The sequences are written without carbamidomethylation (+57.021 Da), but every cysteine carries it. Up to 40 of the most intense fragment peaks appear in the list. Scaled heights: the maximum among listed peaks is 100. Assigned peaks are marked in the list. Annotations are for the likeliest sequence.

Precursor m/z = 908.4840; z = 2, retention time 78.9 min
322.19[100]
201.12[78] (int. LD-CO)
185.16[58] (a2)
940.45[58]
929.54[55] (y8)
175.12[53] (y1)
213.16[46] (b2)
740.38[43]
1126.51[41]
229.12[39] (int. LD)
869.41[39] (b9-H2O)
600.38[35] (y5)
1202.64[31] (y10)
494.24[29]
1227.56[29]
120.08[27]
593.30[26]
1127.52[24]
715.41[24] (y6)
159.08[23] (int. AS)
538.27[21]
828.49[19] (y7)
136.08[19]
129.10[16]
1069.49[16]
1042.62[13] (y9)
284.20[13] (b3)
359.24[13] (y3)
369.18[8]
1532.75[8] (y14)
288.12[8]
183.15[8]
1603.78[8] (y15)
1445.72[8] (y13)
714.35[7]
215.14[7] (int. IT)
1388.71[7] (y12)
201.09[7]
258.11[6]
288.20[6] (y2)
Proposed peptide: IVASGGECITLDQLALR - 0.99
PTMs: only the fixed ones
Chemical formula: C77H134N22O26S
Theoretical neutral mass: 1814.9560 Da
Share of listed intensity explained: 54%
Backbone bonds with an ion: 13 of 16
Source protein: Large ribosomal subunit protein uL15/eL18 domain-containing protein (PTTT1_LOCUS36410, A0A8J9SA13)
Protein positions: 114-130
Taxon: Phaeodactylum tricornutum
Measured neutral mass: 1814.953 Da

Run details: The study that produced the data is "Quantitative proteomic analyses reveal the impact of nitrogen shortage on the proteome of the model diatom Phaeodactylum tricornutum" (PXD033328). Sample: Phaeodactylum tricornutum. The sample: strain: Pt1 CCMP2561; material: cells; time: 7 days. Proteolysis was carried out with trypsin. Measured on Q Exactive HF (HCD).